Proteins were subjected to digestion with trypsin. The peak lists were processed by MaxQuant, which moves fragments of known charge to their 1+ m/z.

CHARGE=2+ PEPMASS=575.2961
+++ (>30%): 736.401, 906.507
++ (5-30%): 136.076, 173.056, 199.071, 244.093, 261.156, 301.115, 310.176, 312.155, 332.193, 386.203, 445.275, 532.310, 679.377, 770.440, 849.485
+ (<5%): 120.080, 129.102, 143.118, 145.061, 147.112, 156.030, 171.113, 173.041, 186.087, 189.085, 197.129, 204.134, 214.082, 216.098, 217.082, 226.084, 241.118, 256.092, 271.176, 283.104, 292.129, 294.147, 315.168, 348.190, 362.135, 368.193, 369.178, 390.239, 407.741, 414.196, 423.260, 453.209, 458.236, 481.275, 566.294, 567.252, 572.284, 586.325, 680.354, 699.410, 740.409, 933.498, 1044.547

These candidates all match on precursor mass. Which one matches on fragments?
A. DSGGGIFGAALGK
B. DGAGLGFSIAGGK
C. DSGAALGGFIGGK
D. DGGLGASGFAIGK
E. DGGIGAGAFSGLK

Option B. b and y ions matched to peaks: 3 for A, 14 for B, 3 for C, 4 for D and 3 for E.

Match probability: 99%
Marked peaks:
y8	736.401
y10	906.507
b2	173.056
b4	301.115
y4	332.193
y9	849.485
b3	244.093
y3	261.156
y6	532.310
a5	386.203
y7	679.377
y5	445.275
GL-CO internal	143.118
y1	147.112
y1-H2O	129.102
a3	216.098
b5	414.196
y2	204.134
GL internal	171.113
prec-H2O 2+	566.294
FSI internal	348.190
b6-H2O	453.209
b4-H2O	283.104
a2	145.061
GFS internal	292.129
y4-NH3	315.168
b3-H2O	226.084
GAG internal	186.087
immonium F	120.080